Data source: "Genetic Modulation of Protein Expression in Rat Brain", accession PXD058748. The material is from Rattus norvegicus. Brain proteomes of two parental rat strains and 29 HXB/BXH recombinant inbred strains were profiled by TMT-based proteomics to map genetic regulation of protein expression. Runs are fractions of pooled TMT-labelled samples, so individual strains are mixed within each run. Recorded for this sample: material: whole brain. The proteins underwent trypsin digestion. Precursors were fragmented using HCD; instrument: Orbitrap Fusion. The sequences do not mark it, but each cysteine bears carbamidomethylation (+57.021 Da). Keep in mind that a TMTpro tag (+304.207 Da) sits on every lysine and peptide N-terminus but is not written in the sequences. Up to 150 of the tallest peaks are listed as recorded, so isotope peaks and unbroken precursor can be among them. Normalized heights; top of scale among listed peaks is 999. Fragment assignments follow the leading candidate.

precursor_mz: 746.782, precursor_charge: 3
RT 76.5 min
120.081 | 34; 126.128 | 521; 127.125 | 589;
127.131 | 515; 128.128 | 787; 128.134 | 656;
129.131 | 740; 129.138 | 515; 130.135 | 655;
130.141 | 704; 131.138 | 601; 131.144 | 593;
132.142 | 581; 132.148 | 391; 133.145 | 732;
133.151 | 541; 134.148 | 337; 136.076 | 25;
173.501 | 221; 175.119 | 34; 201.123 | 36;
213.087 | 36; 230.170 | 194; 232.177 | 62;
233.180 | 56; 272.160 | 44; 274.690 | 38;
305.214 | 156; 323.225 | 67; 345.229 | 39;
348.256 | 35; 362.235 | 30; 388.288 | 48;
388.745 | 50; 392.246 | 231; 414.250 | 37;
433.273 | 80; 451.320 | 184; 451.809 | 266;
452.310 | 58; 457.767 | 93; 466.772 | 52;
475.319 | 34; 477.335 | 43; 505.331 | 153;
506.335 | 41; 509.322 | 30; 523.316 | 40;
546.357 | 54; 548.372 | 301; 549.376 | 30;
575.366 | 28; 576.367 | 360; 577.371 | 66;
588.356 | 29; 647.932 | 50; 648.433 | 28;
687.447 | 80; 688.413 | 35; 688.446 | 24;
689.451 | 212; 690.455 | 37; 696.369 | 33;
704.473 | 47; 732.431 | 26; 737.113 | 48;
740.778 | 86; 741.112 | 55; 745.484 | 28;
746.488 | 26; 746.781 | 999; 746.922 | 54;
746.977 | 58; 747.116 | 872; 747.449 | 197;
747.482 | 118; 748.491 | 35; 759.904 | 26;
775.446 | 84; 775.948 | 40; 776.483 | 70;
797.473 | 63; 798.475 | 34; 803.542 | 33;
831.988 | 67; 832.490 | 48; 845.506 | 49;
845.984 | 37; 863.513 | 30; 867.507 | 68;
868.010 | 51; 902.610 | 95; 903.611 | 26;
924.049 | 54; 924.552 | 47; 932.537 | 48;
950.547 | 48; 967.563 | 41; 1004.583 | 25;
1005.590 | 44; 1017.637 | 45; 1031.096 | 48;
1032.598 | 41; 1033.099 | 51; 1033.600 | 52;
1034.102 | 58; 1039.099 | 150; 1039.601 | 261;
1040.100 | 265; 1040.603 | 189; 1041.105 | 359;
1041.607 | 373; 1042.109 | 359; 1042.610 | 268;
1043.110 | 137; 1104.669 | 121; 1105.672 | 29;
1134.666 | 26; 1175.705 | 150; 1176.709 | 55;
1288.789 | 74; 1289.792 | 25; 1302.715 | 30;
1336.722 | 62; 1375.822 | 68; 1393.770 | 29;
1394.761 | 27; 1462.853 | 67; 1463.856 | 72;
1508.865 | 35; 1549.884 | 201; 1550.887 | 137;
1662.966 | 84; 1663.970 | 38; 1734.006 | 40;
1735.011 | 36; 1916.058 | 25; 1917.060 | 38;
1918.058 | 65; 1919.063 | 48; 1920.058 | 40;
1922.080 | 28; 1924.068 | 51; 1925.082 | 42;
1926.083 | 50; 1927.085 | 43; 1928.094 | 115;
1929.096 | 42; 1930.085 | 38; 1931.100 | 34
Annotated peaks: 451.320 = y(1) +K, 548.372 = y(2) +P, 274.690 = y(2)^2, 704.473 = y(3) +R, 803.542 = y(4) +V, 902.610 = y(5) +V, 451.809 = y(5)^2, 1017.637 = y(6) +D, 509.322 = y(6)^2, 1104.669 = y(7) +S, 1175.705 = y(8) +A, 588.356 = y(8)^2, 1288.789 = y(9) +L, 1375.822 = y(10) +S, 688.413 = y(10)^2, 1462.853 = y(11) +S, 1549.884 = y(12) +S, 775.446 = y(12)^2, 1662.966 = y(13) +I, 831.988 = y(13)^2, 1734.006 = y(14) +A, 867.507 = y(14)^2, 924.049 = y(15)^2 +L, 392.246 = b(1) +S, 505.331 = b(2) +L, 576.367 = b(3) +A, 689.451 = b(4) +I, 776.483 = b(5) +S, 863.513 = b(6) +S, 950.547 = b(7) +S, 1134.666 = b(9) +LA, 1336.722 = b(11) +SD, 845.984 = b(14)^2 +VVR, 687.447 = y(3)-NH3, 845.506 = b(6)-H2O, 932.537 = b(7)-H2O, 477.335 = a(2), 748.491 = a(5), 740.778 = precursor-H2O^3, 746.781 = precursor^3, 201.123 = int. IS, 272.160 = int. AIS, 305.214 = intact tag, 126.128 = reporter ion, 127.125 = reporter ion, 127.131 = reporter ion, 128.128 = reporter ion, 128.134 = reporter ion, 129.131 = reporter ion, 129.138 = reporter ion, 130.135 = reporter ion, 130.141 = reporter ion, 131.138 = reporter ion, 131.144 = reporter ion, 132.142 = reporter ion, 132.148 = reporter ion, 133.145 = reporter ion, 133.151 = reporter ion, 134.148 = reporter ion, 452.310 = y(5)^2 M+1, 506.335 = b(2) M+1, 549.376 = y(2) M+1, 577.371 = b(3) M+1, 688.446 = y(3)-NH3 M+1, 690.455 = b(4) M+1, 741.112 = precursor-H2O^3 M+1, 747.116 = precursor^3 M+1, 747.449 = precursor^3 M+2, 775.948 = y(12)^2 M+1, 832.490 = y(13)^2 M+1, 868.010 = y(14)^2 M+1, 903.611 = y(5) M+1, 924.552 = y(15)^2 M+1, 1105.672 = y(7) M+1, 1176.709 = y(8) M+1, 1289.792 = y(9) M+1, 1463.856 = y(11) M+1, 1550.887 = y(12) M+1, 1663.970 = y(13) M+1, 1735.011 = y(14) M+1
Top hit: SLAISSSLASDVVRPK
Confidence in the match: high
Could also be: n/a
PTMs: only the fixed ones
Theoretical neutral mass: 2237.3240 Da
Share of listed intensity explained: 75%
Backbone bonds with an ion: 15 of 15
Stretches of unproven order: none